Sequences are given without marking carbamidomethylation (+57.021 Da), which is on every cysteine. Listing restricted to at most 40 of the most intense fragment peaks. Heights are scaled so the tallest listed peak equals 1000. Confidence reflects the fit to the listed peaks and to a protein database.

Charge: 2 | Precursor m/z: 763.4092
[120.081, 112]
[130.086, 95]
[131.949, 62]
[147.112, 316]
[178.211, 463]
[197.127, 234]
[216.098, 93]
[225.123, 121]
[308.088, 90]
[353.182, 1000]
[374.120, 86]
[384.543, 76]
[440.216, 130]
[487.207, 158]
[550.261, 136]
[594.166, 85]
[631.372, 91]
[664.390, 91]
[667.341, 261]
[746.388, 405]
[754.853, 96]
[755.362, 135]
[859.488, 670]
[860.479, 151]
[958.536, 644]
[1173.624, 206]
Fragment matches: 147.112 y1 +K, 631.372 y5, 746.388 y6 +D, 859.488 y7 +L, 958.536 y8 +V, 1173.624 y10 +SQ, 225.123 b2 +(-17.03)-QL, 353.182 b3 +Q, 440.216 b4 +S, 667.341 b6 +QV, 130.086 y1-17, 550.261 b5-18, 197.127 a2, 216.098 internal-QS, 374.120 internal-DEE, 487.207 internal-LDEE
Proposed peptides:
- (-17.03)-QLQSQVLDEELIK (99%)
Mods: cyclisation to pyroglutamate on the N-terminus; Matched intensity: 77%; Backbone bonds with an ion: 8 of 12; Order not shown by the fragments: Q1-L2, E9-I12

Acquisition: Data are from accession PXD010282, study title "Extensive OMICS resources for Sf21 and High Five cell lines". The study covers Spodoptera frugiperda and Trichoplusia ni. Sample conditions: strain: High Five; material: cells; extract: tryptic peptides, high pH reversed-phase prefractionated; method: MaxQuant Andromeda peak list, HCD FTMS. Peptides were produced with trypsin as the protease. These are deconvoluted peaks, so an ion of higher charge, the precursor included, can appear at its 1+ m/z.